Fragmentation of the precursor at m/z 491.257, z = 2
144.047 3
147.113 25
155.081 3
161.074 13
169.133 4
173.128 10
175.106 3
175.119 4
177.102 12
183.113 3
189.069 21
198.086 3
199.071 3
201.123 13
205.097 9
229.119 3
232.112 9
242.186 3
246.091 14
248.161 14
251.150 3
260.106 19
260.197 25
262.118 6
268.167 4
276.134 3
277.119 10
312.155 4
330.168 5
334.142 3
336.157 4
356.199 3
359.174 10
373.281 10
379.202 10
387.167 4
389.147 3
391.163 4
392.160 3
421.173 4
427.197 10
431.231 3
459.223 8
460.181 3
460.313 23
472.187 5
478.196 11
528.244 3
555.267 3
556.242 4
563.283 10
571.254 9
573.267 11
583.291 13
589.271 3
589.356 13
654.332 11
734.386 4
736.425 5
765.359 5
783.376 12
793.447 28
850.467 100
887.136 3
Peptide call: MGGFESILK [0.99]
Intensity explained: 60%; Bonds covered: 8 of 8; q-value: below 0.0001; Stretches of unproven order: none
Assigned peaks: [(147.11, "y1"), (161.07, "a2"), (173.13, "int(SI-CO)"), (177.10, "int(GF-CO)"), (183.11, "int(SI-H2O)"), (189.07, "b2"), (201.12, "int(SI)"), (205.10, "int(GF)"), (242.19, "y2-H2O"), (246.09, "b3"), (260.20, "y2"), (262.12, "int(GGF)"), (277.12, "int(FE)"), (312.16, "int(ESI-H2O)"), (330.17, "int(ESI)"), (334.14, "int(GFE)"), (373.28, "y3"), (391.16, "int(GGFE)"), (421.17, "int(GFES)"), (460.31, "y4"), (589.36, "y5"), (736.43, "y6"), (793.45, "y7"), (850.47, "y8")]
Probable co-eluting peptide: VC[Carbamidomethyl]VETVEAGFMTK, charge 3, m/z 490.90; its peaks: y2 248.16, b2 260.11, b3 359.17, y3 379.20, y5 583.29, y6 654.33, y7 783.38

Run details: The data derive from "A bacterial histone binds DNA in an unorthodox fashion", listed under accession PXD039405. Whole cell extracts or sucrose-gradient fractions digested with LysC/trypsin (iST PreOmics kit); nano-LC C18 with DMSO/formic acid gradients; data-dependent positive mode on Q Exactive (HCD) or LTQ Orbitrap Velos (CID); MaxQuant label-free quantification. Experimental condition: organism: Bdellovibrio bacteriovorus; material: cells; extract: whole cell extract; method: Q Exactive, HCD, 120 min gradient. enzyme=trypsin. Fragmentation type: HCD.